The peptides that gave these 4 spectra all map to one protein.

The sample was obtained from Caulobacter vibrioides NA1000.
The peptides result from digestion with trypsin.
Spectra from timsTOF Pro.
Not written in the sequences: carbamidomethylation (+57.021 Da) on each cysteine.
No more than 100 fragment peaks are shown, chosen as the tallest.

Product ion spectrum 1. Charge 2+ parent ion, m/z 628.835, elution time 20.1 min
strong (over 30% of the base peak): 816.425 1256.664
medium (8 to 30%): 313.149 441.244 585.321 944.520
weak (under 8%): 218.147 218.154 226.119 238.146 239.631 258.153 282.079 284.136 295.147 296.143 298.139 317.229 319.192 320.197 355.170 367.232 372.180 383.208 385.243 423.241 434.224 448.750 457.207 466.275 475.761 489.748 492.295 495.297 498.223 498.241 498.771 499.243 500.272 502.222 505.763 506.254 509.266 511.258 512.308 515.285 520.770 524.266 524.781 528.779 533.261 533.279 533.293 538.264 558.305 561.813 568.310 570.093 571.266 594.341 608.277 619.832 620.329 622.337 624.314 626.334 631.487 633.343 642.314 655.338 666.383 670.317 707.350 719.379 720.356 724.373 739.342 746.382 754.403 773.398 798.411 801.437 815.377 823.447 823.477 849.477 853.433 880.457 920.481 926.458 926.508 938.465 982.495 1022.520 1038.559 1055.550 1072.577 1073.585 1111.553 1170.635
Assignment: SPQKPWVDTAK (confidence 0.99)
Annotation: 218.147 y2; 313.149 b3; 319.192 y3; 383.208 int. PWV; 423.241 b4-H2O; 434.224 y4; 441.244 b4; 511.258 b9-H2O++; 515.285 y5-H2O; 533.293 y5; 585.321 y10++; 619.832 p-H2O++; 620.329 p-NH3++; 670.317 int. PWVDTA; 707.350 b6-NH3; 719.379 y6; 724.373 b6; 798.411 y7-H2O; 816.425 y7; 823.447 b7; 926.508 y8-H2O; 938.465 b8; 944.520 y8; 1055.550 y9-NH3; 1072.577 y9; 1256.664 p

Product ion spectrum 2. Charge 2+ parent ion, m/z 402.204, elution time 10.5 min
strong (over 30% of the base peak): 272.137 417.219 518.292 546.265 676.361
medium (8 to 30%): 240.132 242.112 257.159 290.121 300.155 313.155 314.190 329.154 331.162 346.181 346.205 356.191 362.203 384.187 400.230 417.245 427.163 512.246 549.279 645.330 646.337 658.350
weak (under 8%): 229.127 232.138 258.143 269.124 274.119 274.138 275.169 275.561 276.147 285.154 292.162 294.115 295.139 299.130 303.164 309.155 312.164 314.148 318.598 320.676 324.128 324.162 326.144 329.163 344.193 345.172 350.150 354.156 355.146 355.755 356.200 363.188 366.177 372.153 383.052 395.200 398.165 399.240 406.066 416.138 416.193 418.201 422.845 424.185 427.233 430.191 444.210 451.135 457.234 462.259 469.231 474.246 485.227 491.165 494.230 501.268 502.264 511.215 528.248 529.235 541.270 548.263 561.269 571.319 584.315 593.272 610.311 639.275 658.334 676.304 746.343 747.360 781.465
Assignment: SAVEAGGGR (confidence 0.99)
Annotation: 232.138 y2; 240.132 b3-H2O; 258.143 b3; 272.137 y3-NH3; 300.155 int. AVE; 329.154 y4-NH3; 346.181 y4; 417.219 y5; 528.248 y6-H2O; 529.235 y6-NH3; 546.265 y6; 645.330 y7

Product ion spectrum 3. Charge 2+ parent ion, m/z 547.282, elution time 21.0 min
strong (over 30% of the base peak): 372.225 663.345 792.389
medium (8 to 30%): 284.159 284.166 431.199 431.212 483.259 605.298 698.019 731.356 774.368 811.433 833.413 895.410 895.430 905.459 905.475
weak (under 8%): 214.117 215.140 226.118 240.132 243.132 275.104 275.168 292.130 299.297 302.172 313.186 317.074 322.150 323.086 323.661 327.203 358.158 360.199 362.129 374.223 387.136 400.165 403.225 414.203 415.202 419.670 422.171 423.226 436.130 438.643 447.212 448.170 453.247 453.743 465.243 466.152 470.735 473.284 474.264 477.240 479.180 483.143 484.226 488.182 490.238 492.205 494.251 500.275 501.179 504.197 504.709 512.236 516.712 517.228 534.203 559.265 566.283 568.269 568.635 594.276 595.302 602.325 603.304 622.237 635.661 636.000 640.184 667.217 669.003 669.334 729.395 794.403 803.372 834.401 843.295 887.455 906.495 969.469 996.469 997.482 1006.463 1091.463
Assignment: STLEYQPGAK (confidence 0.99)
Annotation: 215.140 int. TL; 226.118 int. QP; 243.132 int. LE; 275.168 y3; 284.159 b3-H2O; 292.130 int. YQ; 302.172 b3; 323.661 y6-NH3++; 372.225 y4; 431.212 b4; 453.247 y8++; 483.259 y5-NH3; 500.275 y5; 566.283 a5; 594.276 b5; 663.345 y6; 774.368 y7-H2O; 792.389 y7; 887.455 y8-H2O; 905.475 y8
Probably mixed in: VYDLQTNSR/2 at m/z 548.28, with 477.240 y4; 605.298 y5; 833.413 y7; 834.401 b7; 996.469 y8

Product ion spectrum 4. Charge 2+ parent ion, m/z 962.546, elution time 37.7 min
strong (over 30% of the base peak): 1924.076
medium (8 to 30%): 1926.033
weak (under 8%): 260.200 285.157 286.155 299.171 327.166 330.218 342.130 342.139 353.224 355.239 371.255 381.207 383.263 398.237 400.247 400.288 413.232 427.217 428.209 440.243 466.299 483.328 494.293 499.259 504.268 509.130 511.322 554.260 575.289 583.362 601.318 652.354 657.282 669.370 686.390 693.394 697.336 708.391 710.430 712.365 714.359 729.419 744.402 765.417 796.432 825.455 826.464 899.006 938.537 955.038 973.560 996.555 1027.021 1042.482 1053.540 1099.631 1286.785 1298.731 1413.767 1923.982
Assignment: VGQLIQADIGSIKPEDLK (confidence 0.99)
Annotation: 260.200 y2; 285.157 b3; 381.207 b4-NH3; 398.237 b4; 483.328 a5; 494.293 b5-NH3; 504.268 y4; 511.322 b5; 601.318 y5; 693.394 b7-NH3; 710.430 b7; 729.419 y6; 825.455 b8; 938.537 b9; 1099.631 y10; 1413.767 y13; 1924.076 p

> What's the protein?
Glucan 1,4-beta-glucosidase (CCNA_00839, A0A0H3C7X7).

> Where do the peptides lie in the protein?
VGQLIQADIGSIKPEDLK (68-85), SPQKPWVDTAK (107-117), SAVEAGGGR (489-497), STLEYQPGAK (531-540).

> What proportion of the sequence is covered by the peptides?
6% coverage, from 48 of 826 residues.